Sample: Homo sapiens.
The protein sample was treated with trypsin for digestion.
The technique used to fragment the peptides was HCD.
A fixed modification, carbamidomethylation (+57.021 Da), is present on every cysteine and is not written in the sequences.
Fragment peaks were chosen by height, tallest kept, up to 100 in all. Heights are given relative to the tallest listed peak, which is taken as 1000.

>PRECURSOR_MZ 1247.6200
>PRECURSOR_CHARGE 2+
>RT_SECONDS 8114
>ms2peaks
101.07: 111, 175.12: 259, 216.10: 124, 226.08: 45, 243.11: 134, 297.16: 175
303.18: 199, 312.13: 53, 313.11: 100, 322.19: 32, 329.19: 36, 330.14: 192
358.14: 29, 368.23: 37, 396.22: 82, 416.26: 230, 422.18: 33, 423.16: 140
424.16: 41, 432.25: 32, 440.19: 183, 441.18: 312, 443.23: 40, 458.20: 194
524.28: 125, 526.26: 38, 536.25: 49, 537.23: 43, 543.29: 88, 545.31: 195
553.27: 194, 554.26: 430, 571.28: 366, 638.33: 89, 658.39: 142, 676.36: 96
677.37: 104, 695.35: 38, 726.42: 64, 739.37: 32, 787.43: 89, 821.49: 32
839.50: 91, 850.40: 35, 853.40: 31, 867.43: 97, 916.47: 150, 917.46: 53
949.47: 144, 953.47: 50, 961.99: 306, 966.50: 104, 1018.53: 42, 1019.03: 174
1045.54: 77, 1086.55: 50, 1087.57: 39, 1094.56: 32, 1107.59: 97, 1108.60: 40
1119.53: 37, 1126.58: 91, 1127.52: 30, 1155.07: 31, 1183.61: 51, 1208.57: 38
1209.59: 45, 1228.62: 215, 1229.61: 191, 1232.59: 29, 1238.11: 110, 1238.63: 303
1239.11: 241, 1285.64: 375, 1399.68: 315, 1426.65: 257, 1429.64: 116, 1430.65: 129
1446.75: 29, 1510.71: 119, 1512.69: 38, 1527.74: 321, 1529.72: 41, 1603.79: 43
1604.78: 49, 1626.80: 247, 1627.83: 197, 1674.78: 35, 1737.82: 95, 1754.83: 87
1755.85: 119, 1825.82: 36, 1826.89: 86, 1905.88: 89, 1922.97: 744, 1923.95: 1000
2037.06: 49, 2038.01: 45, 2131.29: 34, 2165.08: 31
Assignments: y1 +R 175.12; y2 +Q 303.18; y3 +I 416.26; y4 +E 545.31; y5 +L 658.39; y6 +E 787.43; y7 +E 916.47; y10 +PSQ 1228.62; y11 +G 1285.64; y12 +N 1399.68; y13 +Q 1527.74; y14 +V 1626.80; y17 +PAQ 1922.97; y17(2+) 961.99; y18(2+) +L 1018.53; b2 +QN 243.11; b3 +S 330.14; b4 +Q 458.20; b5 +L 571.28; b7 +PA 739.37; b8 +Q 867.43; b9 +V 966.50; b10 +Q 1094.56; y13-NH3 1510.71; y15-NH3 1737.82; y17-NH3(2+) 953.47; b2-NH3 226.08; b3-H2O 312.13; b3-NH3 313.11; b4-H2O 440.19; b4-NH3 441.18; b5-H2O 553.27; b5-NH3 554.26; b8-NH3 850.40; b9-NH3 949.47; a1 101.07; a5 543.29; precursor-H2O(2+) 1238.11; precursor-NH3(2+) 1238.63; int(SQ) 216.10; int(PAQ) 297.16; int(PAQV) 396.22; int(NSQL) 443.23; int(PAQVQ) 524.28; int(PAQVQN) 638.33; y18(2+)+i 1019.03; y17+i 1923.95
Best candidate: QNSQLPAQVQNGPSQEELEIQR isolated at M+1
ID confidence: 80%
Other possibilities: QNSQLPAQ(deam)VQNGPSQEELEIQR - 5%
The extra dalton could be deamidation or an isotope peak.
Protein match: Protein enabled homolog (ENAH, Q8N8S7) | Residues: 123-144 | Neutral mass: 2493.225 Da (M+1 peak)